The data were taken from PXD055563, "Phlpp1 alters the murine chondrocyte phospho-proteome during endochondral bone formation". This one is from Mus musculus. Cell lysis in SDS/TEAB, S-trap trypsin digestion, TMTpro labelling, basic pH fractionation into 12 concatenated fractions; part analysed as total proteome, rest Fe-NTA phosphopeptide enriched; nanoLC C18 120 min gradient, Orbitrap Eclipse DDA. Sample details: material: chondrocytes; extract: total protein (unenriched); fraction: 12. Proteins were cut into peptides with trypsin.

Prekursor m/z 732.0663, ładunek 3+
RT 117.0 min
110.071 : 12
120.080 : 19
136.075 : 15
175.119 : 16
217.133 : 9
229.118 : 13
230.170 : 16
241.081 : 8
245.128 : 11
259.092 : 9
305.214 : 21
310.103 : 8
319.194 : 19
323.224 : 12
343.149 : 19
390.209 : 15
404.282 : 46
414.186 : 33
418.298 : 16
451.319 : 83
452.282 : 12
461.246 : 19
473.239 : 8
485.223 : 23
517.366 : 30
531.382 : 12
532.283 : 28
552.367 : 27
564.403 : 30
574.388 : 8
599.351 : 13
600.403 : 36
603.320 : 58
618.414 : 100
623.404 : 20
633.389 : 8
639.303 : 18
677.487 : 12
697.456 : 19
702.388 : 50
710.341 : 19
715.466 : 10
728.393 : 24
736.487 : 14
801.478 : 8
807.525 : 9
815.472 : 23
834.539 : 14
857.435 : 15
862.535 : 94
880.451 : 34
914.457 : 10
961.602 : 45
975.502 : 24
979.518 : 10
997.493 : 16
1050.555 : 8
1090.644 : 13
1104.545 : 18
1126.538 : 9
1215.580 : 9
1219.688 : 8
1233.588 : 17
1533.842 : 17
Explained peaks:
b_3+	618.414
b_5+	862.535
y_7+	603.320
y_8+	702.388
b_1+	404.282
b_6+	961.602
b_3-H2O+	600.403
b_2+	517.366
y_6+	532.283
y_10+	975.502
y_9+	815.472
tag ion	305.214
b_4-H2O+	697.456
immonium F	120.080
y_5+	461.246
y_11+	1104.545
y_12+	1233.588
y_1+	175.119
y_4+	390.209
a_5+	834.539
b_7+	1090.644
internal-VE	229.118
internal-PF	245.128
b_4+	715.466
internal-EE	259.092
internal-PF-CO	217.133
y_12-H2O+	1215.580
b_8+	1219.688
internal-PFVE	473.239
internal-EE-H2O	241.081
Leading candidate: [+304.2071]-VLTPFVEEC[+57.0215]LVAAAGGTR
Reliability: 99%
Modified residues: a TMTpro tag on the N-terminus and carbamidomethylation on C9
Theoretical neutral mass: 2193.1788 Da
Backbone bonds with an ion: 15 of 17
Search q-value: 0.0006
Protein match: Electrogenic aspartate/glutamate antiporter SLC25A13, mitochondrial (Slc25a13, Q9QXX4)
Protein positions: 194-211
Taxon: Mus musculus
Measured neutral mass: 2193.177 Da
Cleavage: one end was not made by the enzyme
Stretches of unproven order: G15-T17